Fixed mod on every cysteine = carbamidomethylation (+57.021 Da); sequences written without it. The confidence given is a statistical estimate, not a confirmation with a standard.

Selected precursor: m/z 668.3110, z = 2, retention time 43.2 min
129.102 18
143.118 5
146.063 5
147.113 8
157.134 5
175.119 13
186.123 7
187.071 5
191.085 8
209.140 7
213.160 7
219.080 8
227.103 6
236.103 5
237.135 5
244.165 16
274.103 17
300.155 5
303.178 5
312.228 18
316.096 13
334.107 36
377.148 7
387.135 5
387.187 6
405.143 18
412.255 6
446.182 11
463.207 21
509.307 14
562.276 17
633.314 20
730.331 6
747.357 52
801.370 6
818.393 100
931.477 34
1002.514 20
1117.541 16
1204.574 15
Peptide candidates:
#1 MSDALANAVCQR | secure, 99%
Formula: C52H90N18O19S2
Calculated mass: 1334.6071 Da
Precursor mass error: +0.3 ppm
Neutral mass: 1334.607 Da
Order not fixed by the main ion series: none
Identified fragments:
175.119 y(1)
303.178 y(2)
463.207 y(3)
562.276 y(4)
633.314 y(5)
747.357 y(6)
818.393 y(7)
931.477 y(8)
1002.514 y(9)
1117.541 y(10)
1204.574 y(11)
219.080 b(2)
334.107 b(3)
405.143 b(4)
446.182 y(3)-NH3
730.331 y(6)-NH3
801.370 y(7)-NH3
316.096 b(3)-H2O
387.135 b(4)-H2O
191.085 a(2)
377.148 a(4)
187.071 int DA
274.103 int SDA
300.155 int DAL
387.187 int SDAL

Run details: Origin (species): Homo sapiens. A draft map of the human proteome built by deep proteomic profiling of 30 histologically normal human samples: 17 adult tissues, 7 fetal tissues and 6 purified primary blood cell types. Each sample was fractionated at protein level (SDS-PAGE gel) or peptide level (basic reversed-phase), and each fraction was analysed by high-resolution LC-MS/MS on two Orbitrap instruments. Sample details: clinical group: histologically normal; time: adult; material: colon; extract: basic reversed-phase peptide fractionation; method: basic reversed-phase fractionation, LTQ Orbitrap Elite; fraction: 12. Fragmented by HCD.